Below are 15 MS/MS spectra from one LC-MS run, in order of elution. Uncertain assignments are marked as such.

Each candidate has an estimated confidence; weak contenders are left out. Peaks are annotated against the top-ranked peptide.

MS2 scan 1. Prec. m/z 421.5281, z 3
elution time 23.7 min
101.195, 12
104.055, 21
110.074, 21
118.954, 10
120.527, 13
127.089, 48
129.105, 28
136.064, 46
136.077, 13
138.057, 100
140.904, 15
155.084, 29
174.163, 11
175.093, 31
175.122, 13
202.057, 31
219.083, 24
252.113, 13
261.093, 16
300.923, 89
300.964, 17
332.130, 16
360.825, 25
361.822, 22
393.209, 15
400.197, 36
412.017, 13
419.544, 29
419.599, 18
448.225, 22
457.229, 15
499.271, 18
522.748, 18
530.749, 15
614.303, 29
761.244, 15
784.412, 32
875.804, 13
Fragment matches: 104.055 -> imm M, 110.074 -> imm H, 219.083 -> b2, 448.225 -> y8-H2O^2, 457.229 -> y8^2, 499.271 -> y4, 522.748 -> y9^2
Best candidate: AM[+15.9949]MEAVDHNTK (0.80); else AMM[+15.9949]EAVDHNTK (0.05)
Positional isomers that this scan does not fully resolve.
Protein match: Histidinol-phosphate aminotransferase (hisC, A0A2X0QL43)
Organism: Brochothrix thermosphacta

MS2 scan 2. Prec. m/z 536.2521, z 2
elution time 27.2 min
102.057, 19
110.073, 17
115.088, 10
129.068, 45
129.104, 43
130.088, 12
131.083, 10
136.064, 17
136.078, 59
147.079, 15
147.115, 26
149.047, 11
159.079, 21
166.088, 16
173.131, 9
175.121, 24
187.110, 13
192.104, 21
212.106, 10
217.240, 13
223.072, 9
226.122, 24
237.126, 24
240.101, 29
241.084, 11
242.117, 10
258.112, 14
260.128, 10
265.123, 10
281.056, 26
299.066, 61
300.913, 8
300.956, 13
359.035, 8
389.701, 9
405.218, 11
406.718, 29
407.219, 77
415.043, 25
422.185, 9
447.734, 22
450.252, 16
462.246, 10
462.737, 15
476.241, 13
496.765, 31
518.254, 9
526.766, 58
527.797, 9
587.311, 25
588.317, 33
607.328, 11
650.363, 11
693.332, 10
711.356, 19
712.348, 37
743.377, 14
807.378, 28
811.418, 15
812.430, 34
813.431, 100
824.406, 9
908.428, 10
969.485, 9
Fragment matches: 102.057 -> imm E, 136.078 -> imm Y, 175.121 -> y1, 237.126 -> a2, 265.123 -> b2, 693.332 -> y5, 743.377 -> y6-CH4SO, 807.378 -> y6, 908.428 -> y7
Best candidate: YTNEEM[+15.9949]IR (0.90)
Modified residues: oxidation on M6
Monoisotopic mass: 1070.4703 Da
Precursor mass error: +18.1 ppm
Cleavages seen: 4 of 7
Protein match: Putative TetR family transcriptional regulator (BTBSAS_140061, A0A1D2KRU2)
Organism: Brochothrix thermosphacta
Residues the ladder does not order: E4-I7

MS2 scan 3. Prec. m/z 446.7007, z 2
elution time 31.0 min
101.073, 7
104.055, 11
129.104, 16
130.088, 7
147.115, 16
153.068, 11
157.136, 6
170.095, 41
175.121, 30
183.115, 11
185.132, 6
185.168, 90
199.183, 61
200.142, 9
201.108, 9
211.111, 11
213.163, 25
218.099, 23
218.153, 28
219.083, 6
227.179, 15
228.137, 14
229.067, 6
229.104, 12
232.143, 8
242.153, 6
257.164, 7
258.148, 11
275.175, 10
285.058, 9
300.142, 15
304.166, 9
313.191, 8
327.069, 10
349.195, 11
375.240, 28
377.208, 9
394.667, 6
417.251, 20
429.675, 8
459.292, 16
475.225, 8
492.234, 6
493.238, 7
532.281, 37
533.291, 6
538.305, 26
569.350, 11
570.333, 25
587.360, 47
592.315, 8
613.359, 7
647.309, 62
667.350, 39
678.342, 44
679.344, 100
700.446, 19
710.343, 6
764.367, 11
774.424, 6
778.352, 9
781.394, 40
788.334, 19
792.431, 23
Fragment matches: 104.055 -> imm M, 175.121 -> y1, 218.099 -> a2, 229.067 -> b2-NH3, 304.166 -> y2, 417.251 -> y3, 532.281 -> y4, 647.309 -> y5, 778.352 -> y6
Best candidate: NMDDLER (0.99)
Modified residues: none
Monoisotopic mass: 891.3756 Da
Precursor mass error: +12.6 ppm
Cleavages seen: 6 of 6
Residues the ladder does not order: none

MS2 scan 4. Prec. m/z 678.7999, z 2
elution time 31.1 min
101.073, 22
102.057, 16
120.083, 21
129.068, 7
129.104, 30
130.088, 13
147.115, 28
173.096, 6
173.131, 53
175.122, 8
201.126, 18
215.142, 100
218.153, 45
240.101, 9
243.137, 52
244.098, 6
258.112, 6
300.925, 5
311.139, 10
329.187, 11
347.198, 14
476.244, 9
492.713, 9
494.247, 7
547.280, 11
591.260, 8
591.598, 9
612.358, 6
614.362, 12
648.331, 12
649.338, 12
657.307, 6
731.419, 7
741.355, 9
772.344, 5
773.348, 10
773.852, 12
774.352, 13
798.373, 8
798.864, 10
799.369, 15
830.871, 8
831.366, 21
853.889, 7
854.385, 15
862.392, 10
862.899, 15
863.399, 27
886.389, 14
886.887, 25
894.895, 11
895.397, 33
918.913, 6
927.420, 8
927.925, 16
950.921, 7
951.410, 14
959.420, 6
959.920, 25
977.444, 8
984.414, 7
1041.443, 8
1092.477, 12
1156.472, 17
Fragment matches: 173.131 -> a2, 175.122 -> y1, 201.126 -> b2, 492.713 -> y8^2, 494.247 -> y4, 657.307 -> y5, 772.344 -> y6, 977.444 -> y9-CH4SO, 984.414 -> y8, 1041.443 -> y9, 1092.477 -> y10-CH4SO, 1156.472 -> y10
Best candidate: TVDGPDDYATM[+15.9949]R (0.90)
Modified residues: oxidation on M11
Monoisotopic mass: 1355.5663 Da
Precursor mass error: +13.9 ppm
Cleavages seen: 7 of 11
Protein match: UvrABC system protein C (uvrC, A0A1D2JQY3)
Organism: Brochothrix thermosphacta
Residues the ladder does not order: T1-V2, P5-D6, A9-M11

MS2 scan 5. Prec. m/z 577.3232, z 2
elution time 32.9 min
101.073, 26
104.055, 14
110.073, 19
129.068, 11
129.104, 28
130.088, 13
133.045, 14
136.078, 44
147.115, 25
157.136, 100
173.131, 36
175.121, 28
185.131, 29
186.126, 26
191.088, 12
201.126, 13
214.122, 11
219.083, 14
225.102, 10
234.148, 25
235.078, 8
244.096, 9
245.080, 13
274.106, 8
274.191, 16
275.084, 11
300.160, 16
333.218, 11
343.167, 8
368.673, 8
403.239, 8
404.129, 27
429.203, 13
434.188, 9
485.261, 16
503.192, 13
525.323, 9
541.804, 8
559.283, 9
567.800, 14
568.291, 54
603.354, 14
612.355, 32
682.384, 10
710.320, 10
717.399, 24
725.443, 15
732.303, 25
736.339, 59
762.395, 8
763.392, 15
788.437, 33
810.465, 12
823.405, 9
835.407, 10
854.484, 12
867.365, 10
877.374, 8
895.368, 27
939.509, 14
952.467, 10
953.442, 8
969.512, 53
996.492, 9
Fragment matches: 101.073 -> imm Q, 110.073 -> imm H, 129.104 -> y1-H2O, 130.088 -> y1-NH3, 147.115 -> y1, 157.136 -> a2, 185.131 -> b2, 300.160 -> b3, 429.203 -> b4, 485.261 -> y8^2, 525.323 -> y4, 541.804 -> y9^2, 612.355 -> y5, 725.443 -> y6, 854.484 -> y7, 969.512 -> y8
Best candidate: AIDEISHQIK (0.99)
Modified residues: none
Monoisotopic mass: 1152.6139 Da
Precursor mass error: +15.6 ppm
Cleavages seen: 7 of 9
Protein match: Exodeoxyribonuclease 7 large subunit (xseA, A0A291KHF5)
Organism: Brochothrix thermosphacta
Residues the ladder does not order: H7-I9

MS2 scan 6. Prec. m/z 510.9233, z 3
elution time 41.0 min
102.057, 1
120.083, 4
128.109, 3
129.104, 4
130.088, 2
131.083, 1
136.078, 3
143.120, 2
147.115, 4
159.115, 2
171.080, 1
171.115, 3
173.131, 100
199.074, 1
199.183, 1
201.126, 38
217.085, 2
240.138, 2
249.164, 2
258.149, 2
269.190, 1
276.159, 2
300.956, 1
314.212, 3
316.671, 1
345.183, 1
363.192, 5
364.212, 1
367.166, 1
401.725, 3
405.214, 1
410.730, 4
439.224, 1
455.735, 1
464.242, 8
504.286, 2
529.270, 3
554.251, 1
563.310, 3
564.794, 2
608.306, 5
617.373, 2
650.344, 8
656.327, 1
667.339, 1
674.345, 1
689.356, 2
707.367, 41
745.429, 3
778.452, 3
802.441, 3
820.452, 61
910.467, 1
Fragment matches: 102.057 -> a1, 120.083 -> imm F, 129.104 -> y1-H2O, 130.088 -> y1-NH3, 136.078 -> imm Y, 147.115 -> y1, 199.074 -> b2-H2O, 217.085 -> b2, 258.149 -> y2-H2O, 276.159 -> y2, 439.224 -> y3, 455.735 -> y7^2, 529.270 -> y8^2, 554.251 -> y4, 564.794 -> y9^2, 608.306 -> y10^2, 667.339 -> y5, 910.467 -> y7
Best candidate: ESVSAFDKIDYEK (0.90)
Modified residues: none
Monoisotopic mass: 1529.7250 Da
Precursor mass error: +15.1 ppm
Cleavages seen: 10 of 12
Protein match: Anaerobic ribonucleoside-triphosphate reductase (nrdD, A0A291BWD3)
Organism: Brochothrix thermosphacta
Residues the ladder does not order: E1-S2, D7-K8

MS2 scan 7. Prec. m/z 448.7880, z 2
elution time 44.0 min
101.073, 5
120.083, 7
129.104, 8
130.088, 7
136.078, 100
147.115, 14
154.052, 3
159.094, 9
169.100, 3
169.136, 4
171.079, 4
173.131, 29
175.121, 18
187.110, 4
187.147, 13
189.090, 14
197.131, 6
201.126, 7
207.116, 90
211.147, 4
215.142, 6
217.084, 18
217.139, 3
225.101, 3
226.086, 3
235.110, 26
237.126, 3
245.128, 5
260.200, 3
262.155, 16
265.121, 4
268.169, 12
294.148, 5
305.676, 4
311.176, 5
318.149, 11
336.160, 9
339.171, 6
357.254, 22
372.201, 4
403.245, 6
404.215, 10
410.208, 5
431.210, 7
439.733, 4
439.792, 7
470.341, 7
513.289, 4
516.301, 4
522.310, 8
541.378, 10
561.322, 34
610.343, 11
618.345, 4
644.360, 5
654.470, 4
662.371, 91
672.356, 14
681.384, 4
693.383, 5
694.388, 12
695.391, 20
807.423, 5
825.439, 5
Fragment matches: 101.073 -> a1, 129.104 -> y1-H2O, 130.088 -> y1-NH3, 147.115 -> y1, 225.101 -> b2-H2O, 226.086 -> b2-NH3, 260.200 -> y2, 339.171 -> b3-NH3, 357.254 -> y3, 410.208 -> b4-NH3, 470.341 -> y4, 522.310 -> b5-H2O, 541.378 -> y5, 654.470 -> y6
Best candidate: QNIALPLK (0.90)
Modified residues: none
Monoisotopic mass: 895.5491 Da
Precursor mass error: +13.8 ppm
Cleavages seen: 6 of 7
Residues the ladder does not order: Q1-N2

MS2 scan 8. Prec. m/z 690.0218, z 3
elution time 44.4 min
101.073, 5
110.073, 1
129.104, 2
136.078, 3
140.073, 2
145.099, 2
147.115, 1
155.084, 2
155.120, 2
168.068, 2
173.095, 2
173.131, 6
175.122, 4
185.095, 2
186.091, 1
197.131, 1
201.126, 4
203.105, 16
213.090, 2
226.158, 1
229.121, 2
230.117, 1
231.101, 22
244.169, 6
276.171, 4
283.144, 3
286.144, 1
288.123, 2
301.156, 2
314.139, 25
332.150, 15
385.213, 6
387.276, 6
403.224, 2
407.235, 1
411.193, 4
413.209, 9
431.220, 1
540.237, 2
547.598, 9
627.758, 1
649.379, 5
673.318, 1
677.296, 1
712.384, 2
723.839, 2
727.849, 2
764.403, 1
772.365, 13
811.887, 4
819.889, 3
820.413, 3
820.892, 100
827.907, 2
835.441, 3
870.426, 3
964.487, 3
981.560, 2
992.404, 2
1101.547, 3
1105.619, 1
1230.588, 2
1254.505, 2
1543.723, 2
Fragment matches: 101.073 -> imm Q, 110.073 -> imm H, 129.104 -> y1-H2O, 136.078 -> imm Y, 145.099 -> a2, 147.115 -> y1, 155.084 -> b2-H2O, 173.095 -> b2, 226.158 -> y2-H2O, 244.169 -> y2, 283.144 -> b3-H2O, 301.156 -> b3, 407.235 -> y3, 727.849 -> y12^2, 827.907 -> y14^2
Best candidate: ATQLSINGQYHDLGYYPK (0.90)
Modified residues: none
Monoisotopic mass: 2067.0062 Da
Precursor mass error: +18.1 ppm
Cleavages seen: 7 of 17
Residues the ladder does not order: A1-T2, S5-I6, N7-Y15
Likely also present: TETVPPTDEHEADFDIVR (3+), giving 175.122 -> y1, 231.101 -> b2, 332.150 -> b3, 387.276 -> y3, 431.220 -> b4, 649.379 -> y5, 764.403 -> y6, 835.441 -> y7, 964.487 -> y8, 1101.547 -> y9, 1230.588 -> y10, 1543.723 -> y13

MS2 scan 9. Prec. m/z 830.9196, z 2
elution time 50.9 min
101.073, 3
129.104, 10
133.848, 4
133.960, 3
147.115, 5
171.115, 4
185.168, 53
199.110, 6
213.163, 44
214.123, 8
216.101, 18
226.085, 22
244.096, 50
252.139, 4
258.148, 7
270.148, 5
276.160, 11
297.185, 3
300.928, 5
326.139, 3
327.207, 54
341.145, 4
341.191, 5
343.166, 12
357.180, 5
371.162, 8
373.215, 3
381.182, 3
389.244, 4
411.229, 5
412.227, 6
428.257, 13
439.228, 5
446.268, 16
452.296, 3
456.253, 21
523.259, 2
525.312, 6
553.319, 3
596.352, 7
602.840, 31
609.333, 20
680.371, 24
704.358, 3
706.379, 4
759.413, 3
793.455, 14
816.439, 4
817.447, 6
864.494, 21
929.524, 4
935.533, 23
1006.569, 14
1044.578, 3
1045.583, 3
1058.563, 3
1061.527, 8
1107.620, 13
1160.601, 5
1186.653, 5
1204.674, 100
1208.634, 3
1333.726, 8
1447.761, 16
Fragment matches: 147.115 -> y1, 258.148 -> b2
Best candidate: KEYDESLLELMYK (0.55)

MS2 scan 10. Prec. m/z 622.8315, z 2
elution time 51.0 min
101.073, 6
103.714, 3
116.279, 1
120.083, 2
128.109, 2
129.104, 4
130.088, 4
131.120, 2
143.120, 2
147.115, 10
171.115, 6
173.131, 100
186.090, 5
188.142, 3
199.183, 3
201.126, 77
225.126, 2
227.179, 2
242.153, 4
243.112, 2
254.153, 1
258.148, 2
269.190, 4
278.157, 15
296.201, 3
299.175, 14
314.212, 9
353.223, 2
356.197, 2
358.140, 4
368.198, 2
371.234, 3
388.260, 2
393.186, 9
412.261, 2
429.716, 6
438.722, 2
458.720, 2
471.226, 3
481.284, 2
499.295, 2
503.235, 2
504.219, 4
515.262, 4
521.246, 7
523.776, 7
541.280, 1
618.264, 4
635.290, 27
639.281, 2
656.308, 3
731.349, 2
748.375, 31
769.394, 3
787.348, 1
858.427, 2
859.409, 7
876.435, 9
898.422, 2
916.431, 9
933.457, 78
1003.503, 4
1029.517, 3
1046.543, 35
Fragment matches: 120.083 -> imm F, 130.088 -> y1-NH3, 147.115 -> y1, 225.126 -> b2-NH3, 242.153 -> b2, 503.235 -> b4-NH3, 1003.503 -> y8
Best candidate: IQFMLNYSTK (0.40)

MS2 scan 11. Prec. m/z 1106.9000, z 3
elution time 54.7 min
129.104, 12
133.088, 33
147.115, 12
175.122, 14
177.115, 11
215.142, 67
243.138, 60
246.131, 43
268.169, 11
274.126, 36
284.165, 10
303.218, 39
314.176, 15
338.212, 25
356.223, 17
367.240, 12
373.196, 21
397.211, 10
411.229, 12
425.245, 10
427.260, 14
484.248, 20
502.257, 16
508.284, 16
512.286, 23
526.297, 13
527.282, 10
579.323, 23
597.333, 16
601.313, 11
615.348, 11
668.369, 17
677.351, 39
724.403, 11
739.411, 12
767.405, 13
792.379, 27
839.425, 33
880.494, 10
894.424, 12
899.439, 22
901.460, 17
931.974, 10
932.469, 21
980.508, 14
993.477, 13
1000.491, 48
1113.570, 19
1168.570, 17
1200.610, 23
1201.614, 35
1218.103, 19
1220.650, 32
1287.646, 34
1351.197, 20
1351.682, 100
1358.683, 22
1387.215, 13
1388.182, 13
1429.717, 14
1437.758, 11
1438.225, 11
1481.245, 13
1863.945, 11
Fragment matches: 129.104 -> y1-H2O, 147.115 -> y1, 246.131 -> a2, 274.126 -> b2, 373.196 -> b3, 397.211 -> internal-PEGL, 411.229 -> y3, 668.369 -> y6, 739.411 -> y7, 899.439 -> y8, 993.477 -> b9, 1000.491 -> y9, 1113.570 -> y10, 1200.610 -> y11, 1201.614 -> b24-H2O^2, 1220.650 -> b11, 1287.646 -> y12, 1358.683 -> y13, 1429.717 -> y14
Best candidate: C[+57.0215]IVTADYAVKVPEGLDSAAASSITC[+57.0215]AGVTTYK (0.90)
Modified residues: carbamidomethylation on C1 and carbamidomethylation on C25
Monoisotopic mass: 3317.6159 Da
Precursor mass error: +18.7 ppm
Cleavages seen: 15 of 31
Residues the ladder does not order: C1-I2, T4-V9, K10-V11, P12-A18, G27-T29, T30-Y31

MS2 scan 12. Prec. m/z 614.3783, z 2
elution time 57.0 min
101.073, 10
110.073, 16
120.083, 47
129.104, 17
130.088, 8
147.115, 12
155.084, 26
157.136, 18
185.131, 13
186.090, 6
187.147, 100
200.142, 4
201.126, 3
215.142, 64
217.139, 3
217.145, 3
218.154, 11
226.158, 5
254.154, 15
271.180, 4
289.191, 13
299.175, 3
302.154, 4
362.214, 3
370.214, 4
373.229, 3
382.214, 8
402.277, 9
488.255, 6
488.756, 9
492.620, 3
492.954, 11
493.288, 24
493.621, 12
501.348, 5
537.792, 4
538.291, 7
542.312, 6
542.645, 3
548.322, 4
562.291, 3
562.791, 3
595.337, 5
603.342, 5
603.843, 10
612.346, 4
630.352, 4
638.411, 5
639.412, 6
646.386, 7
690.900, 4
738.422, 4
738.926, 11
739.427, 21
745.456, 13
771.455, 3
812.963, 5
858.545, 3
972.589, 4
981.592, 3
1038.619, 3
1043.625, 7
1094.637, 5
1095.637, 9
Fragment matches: 129.104 -> y1-H2O, 130.088 -> y1-NH3, 147.115 -> y1, 157.136 -> a2, 185.131 -> b2, 200.142 -> y2-H2O, 201.126 -> y2-NH3, 218.154 -> y2, 370.214 -> b4, 373.229 -> y7^2, 646.386 -> y6, 745.456 -> y7, 858.545 -> y8, 972.589 -> y9, 1043.625 -> y10
Best candidate: AIANIVSEVIAK (0.99)
Modified residues: none
Monoisotopic mass: 1226.7234 Da
Precursor mass error: +15.1 ppm
Cleavages seen: 7 of 11
Protein match: Fe-S cluster assembly protein SufD (sufD, A0A1D2LDN5)
Organism: Brochothrix thermosphacta
Residues the ladder does not order: A1-I2, S7-I10

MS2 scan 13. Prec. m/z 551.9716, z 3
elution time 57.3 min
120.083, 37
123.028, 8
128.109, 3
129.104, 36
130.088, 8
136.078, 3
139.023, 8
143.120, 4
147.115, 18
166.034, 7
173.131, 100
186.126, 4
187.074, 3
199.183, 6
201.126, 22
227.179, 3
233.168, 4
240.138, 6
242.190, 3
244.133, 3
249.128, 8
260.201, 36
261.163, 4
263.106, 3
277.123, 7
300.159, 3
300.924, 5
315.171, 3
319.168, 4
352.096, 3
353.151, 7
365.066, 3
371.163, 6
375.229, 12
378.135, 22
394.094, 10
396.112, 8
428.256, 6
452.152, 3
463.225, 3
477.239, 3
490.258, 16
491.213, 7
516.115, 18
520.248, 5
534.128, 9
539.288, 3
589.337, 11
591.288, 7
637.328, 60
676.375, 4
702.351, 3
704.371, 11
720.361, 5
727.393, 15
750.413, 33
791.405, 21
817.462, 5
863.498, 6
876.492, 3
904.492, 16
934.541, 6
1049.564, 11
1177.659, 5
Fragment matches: 120.083 -> imm F, 129.104 -> y1-H2O, 130.088 -> y1-NH3, 147.115 -> y1, 173.131 -> a2, 187.074 -> internal-DA, 199.183 -> internal-LI-CO, 201.126 -> b2, 227.179 -> internal-LI, 233.168 -> internal-LF-CO, 242.190 -> y2-H2O, 244.133 -> internal-KD, 249.128 -> internal-FE-CO, 260.201 -> y2, 261.163 -> internal-LF, 263.106 -> internal-FD, 277.123 -> internal-FE, 300.159 -> internal-DAL, 315.171 -> internal-KDA, 319.168 -> y5^2, 375.229 -> y3, 378.135 -> internal-FDD, 428.256 -> internal-KDAL, 477.239 -> b4, 490.258 -> y4, 520.248 -> internal-FEKD, 589.337 -> y10^2, 637.328 -> y5, 702.351 -> b6-H2O, 720.361 -> b6, 727.393 -> y12^2, 750.413 -> y6, 791.405 -> b7, 863.498 -> y7, 876.492 -> a8, 904.492 -> b8, 934.541 -> y8, 1049.564 -> y9, 1177.659 -> y10
Best candidate: SLFEKDALIFDDLK (0.99)
Modified residues: none
Monoisotopic mass: 1652.8661 Da
Precursor mass error: +16.2 ppm
Cleavages seen: 11 of 13
Residues the ladder does not order: S1-L2, F3-E4

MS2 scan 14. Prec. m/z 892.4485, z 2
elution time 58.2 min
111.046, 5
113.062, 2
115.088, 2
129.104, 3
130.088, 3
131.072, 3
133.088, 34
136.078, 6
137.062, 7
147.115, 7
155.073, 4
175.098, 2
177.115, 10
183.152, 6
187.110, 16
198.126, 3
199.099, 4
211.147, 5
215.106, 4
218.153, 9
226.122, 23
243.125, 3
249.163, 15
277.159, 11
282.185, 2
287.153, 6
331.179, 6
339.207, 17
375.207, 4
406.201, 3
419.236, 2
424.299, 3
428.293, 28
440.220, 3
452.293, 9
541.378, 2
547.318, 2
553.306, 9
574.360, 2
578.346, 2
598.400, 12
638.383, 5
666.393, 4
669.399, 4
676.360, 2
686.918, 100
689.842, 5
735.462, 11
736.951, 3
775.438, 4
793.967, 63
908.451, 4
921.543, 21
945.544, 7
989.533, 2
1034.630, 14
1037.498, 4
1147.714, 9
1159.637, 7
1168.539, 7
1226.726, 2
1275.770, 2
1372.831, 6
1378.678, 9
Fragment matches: 129.104 -> y1-H2O, 130.088 -> y1-NH3, 136.078 -> imm Y, 147.115 -> y1, 249.163 -> a2, 277.159 -> b2, 406.201 -> b3, 547.318 -> y5, 676.360 -> y6, 689.842 -> y12^2, 908.451 -> y8, 1037.498 -> y9, 1168.539 -> y10, 1378.678 -> y12
Best candidate: YLEPIMETMEGTIEK (0.90)
Modified residues: none
Monoisotopic mass: 1782.8420 Da
Precursor mass error: +22.7 ppm
Cleavages seen: 8 of 14
Protein match: RNA helicase (deaD, A0A1D2KMV1)
Organism: Brochothrix thermosphacta
Residues the ladder does not order: Y1-L2, P4-I5, T8-M9, G11-E14

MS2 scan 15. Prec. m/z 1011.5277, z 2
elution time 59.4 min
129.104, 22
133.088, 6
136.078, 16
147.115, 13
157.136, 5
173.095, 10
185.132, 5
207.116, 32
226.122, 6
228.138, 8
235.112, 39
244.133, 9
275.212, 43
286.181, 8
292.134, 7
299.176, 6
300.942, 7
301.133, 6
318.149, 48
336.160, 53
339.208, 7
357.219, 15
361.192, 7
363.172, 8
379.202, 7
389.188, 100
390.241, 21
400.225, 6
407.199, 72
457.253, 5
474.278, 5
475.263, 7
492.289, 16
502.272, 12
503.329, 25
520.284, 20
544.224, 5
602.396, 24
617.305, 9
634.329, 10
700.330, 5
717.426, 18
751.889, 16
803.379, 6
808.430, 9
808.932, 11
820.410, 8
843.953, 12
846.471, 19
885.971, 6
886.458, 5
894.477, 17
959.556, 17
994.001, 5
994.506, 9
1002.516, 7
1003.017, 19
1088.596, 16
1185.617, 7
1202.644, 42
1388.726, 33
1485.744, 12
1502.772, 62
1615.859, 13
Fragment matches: 129.104 -> y1-H2O, 136.078 -> imm Y, 147.115 -> y1, 157.136 -> internal-AI-CO, 173.095 -> internal-TA, 185.132 -> internal-AI, 207.116 -> a2, 228.138 -> internal-IN, 235.112 -> b2, 244.133 -> internal-DK, 275.212 -> y2, 286.181 -> internal-TAI, 299.176 -> internal-AIN, 301.133 -> internal-NW, 318.149 -> b3-H2O, 336.160 -> b3, 357.219 -> internal-LDK, 379.202 -> a4, 389.188 -> b4-H2O, 390.241 -> y3, 400.225 -> internal-TAIN, 407.199 -> b4, 492.289 -> a5, 502.272 -> b5-H2O, 503.329 -> y4, 520.284 -> b5, 544.224 -> internal-NWNE, 602.396 -> y5, 617.305 -> b6-NH3, 634.329 -> b6, 717.426 -> y6, 751.889 -> y12^2, 803.379 -> b7-NH3, 808.430 -> y13^2, 808.932 -> y13^2 iso1, 820.410 -> b7, 843.953 -> y14^2, 846.471 -> y7, 885.971 -> y15-NH3^2, 894.477 -> y15^2, 959.556 -> y8, 1002.516 -> parent-H2O^2, 1003.017 -> parent-NH3^2, 1088.596 -> y9, 1185.617 -> y10-NH3, 1202.644 -> y10, 1388.726 -> y11, 1485.744 -> y12-NH3, 1502.772 -> y12, 1615.859 -> y13
Best candidate: AYTAINWNEIEDVLDKK (0.99)
Modified residues: none
Monoisotopic mass: 2021.0106 Da
Precursor mass error: +15.0 ppm
Cleavages seen: 15 of 16
Residues the ladder does not order: A1-Y2

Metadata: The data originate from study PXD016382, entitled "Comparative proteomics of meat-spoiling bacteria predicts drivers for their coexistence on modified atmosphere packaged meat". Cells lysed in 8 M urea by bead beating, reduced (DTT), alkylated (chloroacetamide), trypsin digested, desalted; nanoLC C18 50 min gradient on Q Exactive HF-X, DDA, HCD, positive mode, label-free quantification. Sample conditions: material: bacterial cells; medium: meat simulation medium; time: exponential growth phase. Proteolysis was carried out with trypsin. Which instrument and fragmentation? Q Exactive HF-X and HCD.